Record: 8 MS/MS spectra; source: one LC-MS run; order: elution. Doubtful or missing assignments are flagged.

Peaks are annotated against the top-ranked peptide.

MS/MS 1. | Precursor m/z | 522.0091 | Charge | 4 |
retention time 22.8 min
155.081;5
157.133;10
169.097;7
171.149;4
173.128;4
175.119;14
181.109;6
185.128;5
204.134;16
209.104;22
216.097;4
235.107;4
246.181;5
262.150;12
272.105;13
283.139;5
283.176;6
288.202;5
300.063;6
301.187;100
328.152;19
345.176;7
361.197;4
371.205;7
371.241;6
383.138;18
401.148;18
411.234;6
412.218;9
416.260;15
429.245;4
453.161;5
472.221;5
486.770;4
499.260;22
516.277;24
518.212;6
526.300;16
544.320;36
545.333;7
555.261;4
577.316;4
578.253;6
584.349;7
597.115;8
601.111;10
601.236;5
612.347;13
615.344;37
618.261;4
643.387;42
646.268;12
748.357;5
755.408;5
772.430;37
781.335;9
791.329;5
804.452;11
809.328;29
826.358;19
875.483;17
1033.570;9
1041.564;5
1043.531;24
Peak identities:
ion	m/z
y2	204.13
y3	301.19
y4	429.25
y5	516.28
y6	615.34
b2	209.10
b5	518.21
b6	646.27
b6^3+	216.10
b7	809.33
b10^2+	555.26
y3-H2O	283.18
y4-H2O	411.23
y4-NH3	412.22
b3-H2O	328.15
b7-H2O	791.33
a2	181.11
a7	781.34
int QPG	283.14
Match: HAHGDQYKATDFVVSQPGK, probability 99%
Modified residues: none | Intensity explained: 40% | Precursor neutral mass: 2084.007 Da

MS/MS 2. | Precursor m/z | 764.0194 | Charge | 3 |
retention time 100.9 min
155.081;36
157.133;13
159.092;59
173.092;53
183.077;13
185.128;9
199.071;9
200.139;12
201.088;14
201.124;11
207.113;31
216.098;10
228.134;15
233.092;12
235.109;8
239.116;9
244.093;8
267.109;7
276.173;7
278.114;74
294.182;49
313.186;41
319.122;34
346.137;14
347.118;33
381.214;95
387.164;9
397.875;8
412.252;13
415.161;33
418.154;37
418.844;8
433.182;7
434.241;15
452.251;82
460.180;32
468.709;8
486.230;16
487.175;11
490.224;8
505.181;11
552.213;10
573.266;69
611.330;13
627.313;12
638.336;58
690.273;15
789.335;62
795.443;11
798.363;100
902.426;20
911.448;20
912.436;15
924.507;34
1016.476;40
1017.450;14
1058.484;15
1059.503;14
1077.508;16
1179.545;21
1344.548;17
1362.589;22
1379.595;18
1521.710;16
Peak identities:
ion	m/z
y2	294.18
y3	381.21
y4	452.25
y5	638.34
y6	798.36
y7	911.45
b2	201.09
y2-H2O	276.17
y4-H2O	434.24
b2-H2O	183.08
b3-H2O	346.14
b4-H2O	460.18
b5-H2O	573.27
b9-H2O	1058.48
b12-NH3	1362.59
a2	173.09
int NL-CO	200.14
int AY-CO	207.11
int NL	228.13
int AY	235.11
int YN	278.11
int C[+57.0215]W-CO	319.12
int C[+57.0215]W	347.12
int RDD	387.16
int C[+57.0215]WA	418.15
int VRDD	486.23
Imm-W	159.09
Match: EAYNLVRDDTSDIC[+57.0215]WASFK, probability 90%
Modified residues: carbamidomethylation on C14 | Intensity explained: 61% | Precursor neutral mass: 2289.036 Da

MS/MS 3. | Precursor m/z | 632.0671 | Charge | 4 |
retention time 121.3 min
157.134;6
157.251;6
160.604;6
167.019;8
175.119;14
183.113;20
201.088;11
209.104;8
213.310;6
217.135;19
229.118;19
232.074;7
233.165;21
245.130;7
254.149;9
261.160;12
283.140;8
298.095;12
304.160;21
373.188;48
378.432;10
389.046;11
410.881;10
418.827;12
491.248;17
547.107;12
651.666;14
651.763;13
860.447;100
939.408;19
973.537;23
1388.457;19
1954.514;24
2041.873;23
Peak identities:
ion	m/z
y1	175.12
y2	304.16
y7	860.45
y8	973.54
b8	939.41
Match: VAHC[+57.0215]LENDLGVIAC[+57.0215]IGEKLEER, probability 60%
Precursor neutral mass: 2524.239 Da

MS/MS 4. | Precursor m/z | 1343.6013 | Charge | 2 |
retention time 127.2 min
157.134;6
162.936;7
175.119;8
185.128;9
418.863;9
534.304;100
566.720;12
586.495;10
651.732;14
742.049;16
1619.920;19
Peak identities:
ion	m/z
y1	175.12
y4	534.30
b2	185.13
a2	157.13
Match: ALVFELC[+57.0215]C[+57.0215]NDETEEDVEVPYVR, probability 60%
Precursor neutral mass: 2685.188 Da

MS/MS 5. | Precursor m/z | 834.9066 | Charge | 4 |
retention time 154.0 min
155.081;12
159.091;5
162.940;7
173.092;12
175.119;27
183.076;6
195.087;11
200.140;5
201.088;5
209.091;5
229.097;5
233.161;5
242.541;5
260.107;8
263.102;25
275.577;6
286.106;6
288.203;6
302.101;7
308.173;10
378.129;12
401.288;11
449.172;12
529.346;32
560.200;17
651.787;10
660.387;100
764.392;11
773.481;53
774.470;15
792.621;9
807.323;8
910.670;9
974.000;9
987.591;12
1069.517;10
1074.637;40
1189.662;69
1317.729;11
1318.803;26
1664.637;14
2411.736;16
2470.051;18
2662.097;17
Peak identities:
ion	m/z
y1	175.12
y2	288.20
y3	401.29
y4	529.35
y5	660.39
y6	773.48
y8	987.59
y9	1074.64
y10	1189.66
b2	201.09
b2-H2O	183.08
b5-H2O	560.20
a2	173.09
int GH	195.09
int MQ	260.11
int FD	263.10
int DDA	302.10
int IGH	308.17
int FDD	378.13
Match: EAFDDAIGHLDNLNEDSYKDSTLIMQLLR, probability 90%
Modified residues: none | Intensity explained: 64% | Precursor neutral mass: 3335.597 Da

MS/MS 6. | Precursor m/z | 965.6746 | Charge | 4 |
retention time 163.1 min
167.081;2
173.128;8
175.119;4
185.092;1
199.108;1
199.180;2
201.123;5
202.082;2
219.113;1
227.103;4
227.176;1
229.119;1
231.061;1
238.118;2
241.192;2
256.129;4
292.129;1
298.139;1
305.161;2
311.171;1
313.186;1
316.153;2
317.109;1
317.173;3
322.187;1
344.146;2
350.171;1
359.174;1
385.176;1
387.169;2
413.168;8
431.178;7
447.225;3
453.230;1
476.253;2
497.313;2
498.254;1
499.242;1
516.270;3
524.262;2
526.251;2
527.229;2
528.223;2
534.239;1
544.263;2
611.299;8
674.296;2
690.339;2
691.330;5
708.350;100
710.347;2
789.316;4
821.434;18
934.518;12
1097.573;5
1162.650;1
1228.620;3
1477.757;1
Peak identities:
ion	m/z
y1	175.12
y2	322.19
y3	453.23
y4	524.26
y5	611.30
y6	708.35
y7	821.43
y8	934.52
y9	1097.57
y10	1228.62
b2	201.12
b3	316.15
b4	431.18
b5	544.26
y2-NH3	305.16
y6-H2O	690.34
y6-NH3	691.33
b3-H2O	298.14
b4-H2O	413.17
b5-H2O	526.25
a2	173.13
a5	516.27
int PS-H2O	167.08
int PS	185.09
int PE-CO	199.11
int LI-CO	199.18
int SN	202.08
int PE	227.10
int LI	227.18
int ID	229.12
int DD	231.06
int PSA-H2O	238.12
int PSA	256.13
int YQ	292.13
int NSD	317.11
int IDD	344.15
int PSAM	387.17
int PSAMF	534.24
int PEWNF	674.30
int PEWNFD	789.32
Match: SIDDLPEWNFDGSSTYQSEGSNSDMYLIPSAMFR, probability 90%
Modified residues: none | Intensity explained: 89% | Precursor neutral mass: 3858.669 Da

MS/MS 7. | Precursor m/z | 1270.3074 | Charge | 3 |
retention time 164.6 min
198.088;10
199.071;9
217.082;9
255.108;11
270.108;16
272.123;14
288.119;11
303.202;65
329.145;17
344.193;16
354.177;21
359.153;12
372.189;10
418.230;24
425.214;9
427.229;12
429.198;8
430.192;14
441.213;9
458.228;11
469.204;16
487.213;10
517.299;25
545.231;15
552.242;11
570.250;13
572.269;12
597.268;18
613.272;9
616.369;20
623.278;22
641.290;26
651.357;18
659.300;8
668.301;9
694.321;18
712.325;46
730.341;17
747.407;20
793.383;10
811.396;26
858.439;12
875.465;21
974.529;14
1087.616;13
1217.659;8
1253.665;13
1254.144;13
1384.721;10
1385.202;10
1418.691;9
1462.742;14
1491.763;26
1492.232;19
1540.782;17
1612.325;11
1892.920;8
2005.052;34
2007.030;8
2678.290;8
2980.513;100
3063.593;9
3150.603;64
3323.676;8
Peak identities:
ion	m/z
y3	303.20
y4	418.23
y5	517.30
y6	616.37
y7	747.41
y8	875.47
y9	974.53
y10	1087.62
y18	2005.05
y28	2980.51
y30	3150.60
b5	372.19
b6	487.21
b8	659.30
b9	730.34
y8-NH3	858.44
b3-H2O	198.09
b4-H2O	255.11
b5-H2O	354.18
b6-H2O	469.20
b7-H2O	570.25
b8-H2O	641.29
b9-H2O	712.33
b10-H2O	811.40
a5	344.19
int DT-H2O	199.07
int DT	217.08
int DTA-H2O	270.11
int GVD	272.12
int DTA	288.12
int GGVD	329.15
int DTAA	359.15
int DISN	430.19
Match: GTGGVDTAAVGGVFDISNADRLGFSEVELVQMVVDGVK, probability 90%
Modified residues: none | Intensity explained: 66% | Precursor neutral mass: 3807.900 Da

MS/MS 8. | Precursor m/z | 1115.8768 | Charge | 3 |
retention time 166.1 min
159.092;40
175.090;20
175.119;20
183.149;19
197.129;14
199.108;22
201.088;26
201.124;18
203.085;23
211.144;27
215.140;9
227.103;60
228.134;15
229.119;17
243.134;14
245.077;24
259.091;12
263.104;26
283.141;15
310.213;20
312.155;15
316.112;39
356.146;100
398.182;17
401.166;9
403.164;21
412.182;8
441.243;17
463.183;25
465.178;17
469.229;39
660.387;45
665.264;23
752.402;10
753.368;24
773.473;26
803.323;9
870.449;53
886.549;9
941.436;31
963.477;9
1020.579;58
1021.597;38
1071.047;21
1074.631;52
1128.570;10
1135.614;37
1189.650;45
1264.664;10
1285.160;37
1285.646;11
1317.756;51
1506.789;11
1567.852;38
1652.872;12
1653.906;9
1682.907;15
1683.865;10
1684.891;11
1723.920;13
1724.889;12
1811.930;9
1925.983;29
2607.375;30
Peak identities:
ion	m/z
y1	175.12
y5	660.39
y6	773.47
y7	886.55
y9	1074.63
y10	1189.65
y11	1317.76
y13	1567.85
b2	203.09
b4	465.18
b6	665.26
a2	175.09
int DEA	316.11
int AFDE	463.18
Match: MAFDEAIAELDSLNEESYKDSTLIMQLLR, probability 90%
Modified residues: none | Intensity explained: 28% | Precursor neutral mass: 3344.609 Da

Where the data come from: Recorded for this sample: organism: Carassius carassius. Enzyme: trypsin. Data acquired on Q Exactive.